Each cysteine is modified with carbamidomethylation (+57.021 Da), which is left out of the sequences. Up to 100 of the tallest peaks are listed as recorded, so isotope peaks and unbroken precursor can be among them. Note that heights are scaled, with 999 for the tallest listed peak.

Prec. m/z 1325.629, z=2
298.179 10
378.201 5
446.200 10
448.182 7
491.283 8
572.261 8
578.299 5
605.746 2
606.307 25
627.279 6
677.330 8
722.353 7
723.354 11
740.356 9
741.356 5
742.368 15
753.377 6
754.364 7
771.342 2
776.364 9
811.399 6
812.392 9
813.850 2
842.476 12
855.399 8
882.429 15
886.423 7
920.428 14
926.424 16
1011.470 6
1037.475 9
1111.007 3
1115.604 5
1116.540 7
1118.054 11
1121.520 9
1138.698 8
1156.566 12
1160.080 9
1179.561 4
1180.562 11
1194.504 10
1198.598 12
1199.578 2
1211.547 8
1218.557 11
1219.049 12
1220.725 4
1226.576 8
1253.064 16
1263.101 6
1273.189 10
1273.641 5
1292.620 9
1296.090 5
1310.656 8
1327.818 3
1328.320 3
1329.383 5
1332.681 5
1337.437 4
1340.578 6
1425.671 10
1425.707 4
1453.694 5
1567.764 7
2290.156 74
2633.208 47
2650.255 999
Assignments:
- y4, 378.201
- y5 +L, 491.283
- y6 +D, 606.307
- y7 +F, 753.377
- y8 +E, 882.429
- y12, 1340.578
- y13 +I, 1453.694
- y17 2+, 920.428
- y19 2+ +YA, 1037.475
- y20 2+ +F, 1111.007
- y22 2+ +TN, 1218.557
- b6, 740.356
- b7 +A, 811.399
- b8 +D, 926.424
- b12, 1310.656
- b13 +D, 1425.671
- y10-NH3, 1121.520
- b3-H2O, 298.179
- b6-H2O, 722.353
- b11-H2O, 1179.561
- b11-NH3, 1180.562
- prec, 2650.255
- b6 iso1, 741.356
- y22 2+ iso1, 1219.049
Proposed sequence: TITNFYADGTIIDSQQEFDLSGSK
Estimated probability: 0.90
Mods: none | Molecular formula: C116H176N28O43 | Calculated monoisotopic mass: 2649.2446 Da | Explained intensity: 74% | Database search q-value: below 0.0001 | Source protein: Uncharacterized protein (SAMN05444388_110132, A0A1M5STU7) | Measured neutral mass: 2649.243 Da

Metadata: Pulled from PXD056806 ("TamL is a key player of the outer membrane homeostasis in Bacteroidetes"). Sample organism: Flavobacterium johnsoniae. Experimental condition: medium: CYE medium. Cleaved with trypsin. Instrument: timsTOF Pro.